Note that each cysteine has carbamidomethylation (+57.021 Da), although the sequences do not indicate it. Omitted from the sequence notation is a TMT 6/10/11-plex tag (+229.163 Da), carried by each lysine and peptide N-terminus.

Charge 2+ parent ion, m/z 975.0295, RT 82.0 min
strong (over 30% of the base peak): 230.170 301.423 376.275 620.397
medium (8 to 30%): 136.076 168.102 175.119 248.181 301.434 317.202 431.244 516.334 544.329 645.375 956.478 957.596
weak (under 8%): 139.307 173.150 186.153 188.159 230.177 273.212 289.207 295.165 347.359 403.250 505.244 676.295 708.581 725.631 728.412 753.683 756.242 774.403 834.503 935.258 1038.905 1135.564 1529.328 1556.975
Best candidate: SNITM(ox)YSSSLPFK - 99%
Mods: oxidation on M5
Elemental formula: C82[13C]8H143N17[15N]2O26S
Monoisotopic mass: 1948.0381 Da
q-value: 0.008
Protein: 480-kDa ankyrinG (Ank3, W6PPR4)
Residues: 1648-1660
Fragment annotation: imm. Y at 136.076; tag ion at 230.170; a1 at 289.207; b1 at 317.202; y1 at 376.275; a2 at 403.250; b2 at 431.244; a3 at 516.334; b3 at 544.329; y3 at 620.397; b4 at 645.375; b5-64 at 728.412; b5-18 at 774.403

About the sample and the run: This sample is of Mus musculus origin. Sample conditions: run type: fraction series; material: hippocampus; time: 12 months of age; extract: RIPA-insoluble fraction (8 M urea, 2% SDS); tmt mix: wild type and N40K transgenic; fraction: 28. The enzyme used for digestion was trypsin. Spectra were acquired by HCD fragmentation; the instrument was Q Exactive HF.